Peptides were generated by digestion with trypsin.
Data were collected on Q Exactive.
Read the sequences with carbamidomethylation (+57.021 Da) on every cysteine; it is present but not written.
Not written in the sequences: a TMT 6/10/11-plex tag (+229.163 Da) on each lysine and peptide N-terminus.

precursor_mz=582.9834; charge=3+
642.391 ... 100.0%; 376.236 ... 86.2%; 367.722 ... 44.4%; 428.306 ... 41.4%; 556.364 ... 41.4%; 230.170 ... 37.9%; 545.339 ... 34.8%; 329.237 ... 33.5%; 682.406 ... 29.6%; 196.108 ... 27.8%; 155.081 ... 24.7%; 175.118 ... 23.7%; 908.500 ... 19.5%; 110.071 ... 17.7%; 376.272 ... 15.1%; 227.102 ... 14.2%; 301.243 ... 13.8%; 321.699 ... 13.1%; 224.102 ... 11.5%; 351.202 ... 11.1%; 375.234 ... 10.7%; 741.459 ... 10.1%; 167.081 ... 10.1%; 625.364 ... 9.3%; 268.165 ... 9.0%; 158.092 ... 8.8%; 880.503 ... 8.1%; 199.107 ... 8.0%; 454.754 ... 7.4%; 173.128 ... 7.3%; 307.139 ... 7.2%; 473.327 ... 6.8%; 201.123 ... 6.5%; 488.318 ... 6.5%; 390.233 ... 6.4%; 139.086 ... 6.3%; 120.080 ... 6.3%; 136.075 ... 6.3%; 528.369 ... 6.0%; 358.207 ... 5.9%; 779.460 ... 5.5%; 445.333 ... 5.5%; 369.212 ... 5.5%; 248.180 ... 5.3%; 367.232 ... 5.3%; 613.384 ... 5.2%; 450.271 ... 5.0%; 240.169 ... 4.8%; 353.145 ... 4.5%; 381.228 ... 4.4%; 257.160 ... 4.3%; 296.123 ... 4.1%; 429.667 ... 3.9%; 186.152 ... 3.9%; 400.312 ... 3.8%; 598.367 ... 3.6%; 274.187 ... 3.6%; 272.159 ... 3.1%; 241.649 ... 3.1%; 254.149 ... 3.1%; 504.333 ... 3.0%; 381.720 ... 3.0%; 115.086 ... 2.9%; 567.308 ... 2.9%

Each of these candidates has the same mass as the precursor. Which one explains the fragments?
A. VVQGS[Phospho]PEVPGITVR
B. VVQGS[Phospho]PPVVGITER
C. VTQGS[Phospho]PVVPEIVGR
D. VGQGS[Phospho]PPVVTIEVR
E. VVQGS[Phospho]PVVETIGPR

Choice A, VVQGS[Phospho]PEVPGITVR. Number of matched b and y ions: 12 for A, 5 for B, 2 for C, 3 for D and 5 for E.

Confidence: very strong
Fragment matches: 155.08 = PG internal, 158.09 = y1-NH3, 173.13 = TV-CO internal, 175.12 = y1, 199.11 = PE-CO internal, 201.12 = TV internal, 227.10 = PE internal, 230.17 = whole tag, 254.15 = VPG internal, 257.16 = y2-NH3, 268.17 = PGI internal, 272.16 = GIT internal, 274.19 = y2, 301.24 = a1, 321.70 = y6 2+, 329.24 = b1, 358.21 = y3-NH3, 367.23 = VPGI internal, 369.21 = PGIT internal, 375.23 = y3, 400.31 = a2, 428.31 = b2, 488.32 = y4, 528.37 = a3, 545.34 = y5, 556.36 = b3, 613.38 = b4, 625.36 = y6-NH3, 642.39 = y6, 682.41 = b5-H3PO4, 741.46 = y7, 779.46 = b6-H3PO4, 908.50 = b7-H3PO4